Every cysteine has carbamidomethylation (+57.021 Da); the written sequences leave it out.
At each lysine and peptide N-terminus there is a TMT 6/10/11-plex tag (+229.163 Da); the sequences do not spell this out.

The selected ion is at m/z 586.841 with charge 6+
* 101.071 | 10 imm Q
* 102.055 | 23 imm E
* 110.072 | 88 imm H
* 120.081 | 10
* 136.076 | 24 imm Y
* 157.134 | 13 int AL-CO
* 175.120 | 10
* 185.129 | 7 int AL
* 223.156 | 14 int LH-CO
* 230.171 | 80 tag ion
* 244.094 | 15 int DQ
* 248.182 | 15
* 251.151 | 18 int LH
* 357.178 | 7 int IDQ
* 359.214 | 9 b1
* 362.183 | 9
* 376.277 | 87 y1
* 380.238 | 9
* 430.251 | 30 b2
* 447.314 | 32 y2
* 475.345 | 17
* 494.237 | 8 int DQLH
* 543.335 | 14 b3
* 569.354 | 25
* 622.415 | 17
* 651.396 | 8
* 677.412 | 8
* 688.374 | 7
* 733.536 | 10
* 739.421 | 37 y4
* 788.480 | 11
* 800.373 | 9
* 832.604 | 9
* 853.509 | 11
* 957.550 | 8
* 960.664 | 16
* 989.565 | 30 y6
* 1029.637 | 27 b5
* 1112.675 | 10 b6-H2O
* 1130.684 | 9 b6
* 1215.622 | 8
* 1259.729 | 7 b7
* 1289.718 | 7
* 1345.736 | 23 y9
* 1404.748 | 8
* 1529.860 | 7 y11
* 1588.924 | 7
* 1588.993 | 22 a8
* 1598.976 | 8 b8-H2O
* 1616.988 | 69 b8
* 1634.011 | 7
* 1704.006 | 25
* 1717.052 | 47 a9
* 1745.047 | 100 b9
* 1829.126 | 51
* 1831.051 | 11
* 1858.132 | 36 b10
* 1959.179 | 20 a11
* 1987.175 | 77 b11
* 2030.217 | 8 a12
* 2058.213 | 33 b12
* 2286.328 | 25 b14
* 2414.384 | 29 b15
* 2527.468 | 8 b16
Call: EALEKTEKQLEAIDQLHLEYAK 99%
PTMs: only the fixed ones
Formula: C147[13C]16H267N33[15N]4O47
Calculated monoisotopic mass: 3515.0058 Da
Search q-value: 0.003
Organism: Homo sapiens
Observed mass: 3515.002 Da
Order not fixed by the main ion series: E4-K5, H17-L18, E19-Y20

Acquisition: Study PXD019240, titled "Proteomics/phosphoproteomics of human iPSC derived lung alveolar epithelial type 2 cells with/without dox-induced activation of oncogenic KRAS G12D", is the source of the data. Biological source: Homo sapiens. Sample conditions: strain: iPSC line with NKX2-1 GFP and SFTPC tdTomato reporters; material: iPSC-derived alveolar epithelial type 2 cells; genotype: doxycycline-inducible KRAS G12D in AAVS1; extract: whole proteome; tmt mix: doxycycline vs vehicle. Peptides were produced with trypsin as the protease. The instrument in this experiment was Q Exactive HF-X. The peak lists were processed by MaxQuant, which moves fragments of known charge to their 1+ m/z.